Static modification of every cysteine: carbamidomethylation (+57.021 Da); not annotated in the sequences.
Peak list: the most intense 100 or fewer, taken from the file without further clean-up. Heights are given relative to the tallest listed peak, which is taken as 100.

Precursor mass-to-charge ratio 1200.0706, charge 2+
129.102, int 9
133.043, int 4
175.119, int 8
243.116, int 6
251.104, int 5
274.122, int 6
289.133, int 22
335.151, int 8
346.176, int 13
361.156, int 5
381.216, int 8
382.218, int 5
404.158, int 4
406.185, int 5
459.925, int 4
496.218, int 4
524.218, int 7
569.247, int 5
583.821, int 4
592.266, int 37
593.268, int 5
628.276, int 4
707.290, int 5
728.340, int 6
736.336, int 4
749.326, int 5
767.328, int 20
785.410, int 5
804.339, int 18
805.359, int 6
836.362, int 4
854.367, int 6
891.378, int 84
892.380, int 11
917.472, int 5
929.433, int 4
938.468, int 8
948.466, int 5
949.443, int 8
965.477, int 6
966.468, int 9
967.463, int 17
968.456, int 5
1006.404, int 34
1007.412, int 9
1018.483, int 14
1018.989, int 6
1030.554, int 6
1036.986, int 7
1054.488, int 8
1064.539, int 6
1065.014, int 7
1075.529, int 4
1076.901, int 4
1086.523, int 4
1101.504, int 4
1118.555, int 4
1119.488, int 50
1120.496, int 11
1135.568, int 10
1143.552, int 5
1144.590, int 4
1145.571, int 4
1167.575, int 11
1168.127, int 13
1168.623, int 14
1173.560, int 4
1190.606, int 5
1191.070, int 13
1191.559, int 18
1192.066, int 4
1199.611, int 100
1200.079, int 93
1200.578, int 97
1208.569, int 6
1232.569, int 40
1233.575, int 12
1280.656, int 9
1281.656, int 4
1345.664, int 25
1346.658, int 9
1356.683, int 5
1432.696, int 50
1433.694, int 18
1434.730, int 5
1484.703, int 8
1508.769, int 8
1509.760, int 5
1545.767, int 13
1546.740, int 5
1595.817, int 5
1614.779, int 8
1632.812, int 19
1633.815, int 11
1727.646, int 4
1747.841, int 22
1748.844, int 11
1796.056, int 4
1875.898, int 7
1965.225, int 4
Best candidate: YSLCKDSLSLLLDSPDWACR
Estimated probability: 99%
Mods: only the fixed ones
Chemical formula: C104H163N27O34S2
Calculated mass: 2398.1297 Da
Precursor mass error: -1.3 ppm
Explained intensity: 72%
Residues whose order the peaks leave open: none
What each peak is: 175.12 = y1 | 335.15 = y2 | 406.19 = y3 | 592.27 = y4 | 707.29 = y5 | 804.34 = y6 | 891.38 = y7 | 1006.40 = y8 | 1119.49 = y9 | 1232.57 = y10 | 1345.66 = y11 | 1432.70 = y12 | 1545.77 = y13 | 1632.81 = y14 | 1747.84 = y15 | 1875.90 = y16 | 938.47 = y16++ | 1018.48 = y17++ | 1118.56 = y19++ | 251.10 = b2 | 524.22 = b4 | 767.33 = b6 | 854.37 = b7 | 967.46 = b8 | 1054.49 = b9 | 1167.58 = b10 | 1280.66 = b11 | 1508.77 = b13 | 1595.82 = b14 | 1614.78 = y14-H2O | 346.18 = b3-H2O | 749.33 = b6-H2O | 836.36 = b7-H2O | 949.44 = b8-H2O | 1191.07 = precursor-H2O++ | 1200.08 = precursor++ | 274.12 = int(LC) | 289.13 = int(CK) | 361.16 = int(SLC) | 404.16 = int(CKD) | 133.04 = imm C(cam) | 593.27 = y4 isotope | 892.38 = y7 isotope | 1007.41 = y8 isotope | 1018.99 = y17++ isotope | 1120.50 = y9 isotope | 1200.58 = precursor++ isotope | 1233.58 = y10 isotope | 1281.66 = b11 isotope | 1346.66 = y11 isotope | 1433.69 = y12 isotope | 1509.76 = b13 isotope | 1633.82 = y14 isotope | 1748.84 = y15 isotope

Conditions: Recorded for this sample: run type: standard. Precursor fragmentation: HCD. Origin: chemical peptide synthesis.